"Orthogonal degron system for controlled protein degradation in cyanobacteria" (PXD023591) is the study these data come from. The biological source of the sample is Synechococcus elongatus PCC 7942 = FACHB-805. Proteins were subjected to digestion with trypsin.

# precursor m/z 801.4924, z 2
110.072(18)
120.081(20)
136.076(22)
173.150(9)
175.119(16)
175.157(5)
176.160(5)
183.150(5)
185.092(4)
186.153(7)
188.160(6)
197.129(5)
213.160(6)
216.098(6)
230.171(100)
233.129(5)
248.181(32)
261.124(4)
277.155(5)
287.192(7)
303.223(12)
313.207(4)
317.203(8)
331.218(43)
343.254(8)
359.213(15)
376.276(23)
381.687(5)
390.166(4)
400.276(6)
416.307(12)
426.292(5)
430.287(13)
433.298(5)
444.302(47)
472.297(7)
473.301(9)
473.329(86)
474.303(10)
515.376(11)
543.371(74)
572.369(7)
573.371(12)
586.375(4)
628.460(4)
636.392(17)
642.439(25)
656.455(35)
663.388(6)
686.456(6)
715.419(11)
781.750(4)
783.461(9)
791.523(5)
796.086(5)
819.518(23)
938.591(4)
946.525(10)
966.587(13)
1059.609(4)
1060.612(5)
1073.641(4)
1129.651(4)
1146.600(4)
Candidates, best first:
* (+229.16)-TIVLYFYPK(+229.16)	very high
Molecular formula: C75[13C]8H126N12[15N]2O17 | Backbone bonds with an ion: 8 of 8 | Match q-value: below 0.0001 | Protein: thioredoxin-dependent peroxiredoxin (Synpcc7942_2180, Q31L59) | Organism: Synechococcus elongatus | Order taken from the database: none
Marked peaks:
immonium F	120.081
immonium Y	136.076
int IV	213.160
intact tag	230.171
int YP-CO	233.129
int YP	261.124
int LY	277.155
a1	303.223
b1	331.218
y1	376.276
a2	416.307
b2-H2O	426.292
b2	444.302
y2	473.329
a3	515.376
b3	543.371
a4	628.460
y3	636.392
b4	656.455
y4	783.461
a5	791.523
b5	819.518
a6	938.591
y5	946.525
b6	966.587
y6	1059.609
y6 13C	1060.612
b7	1129.651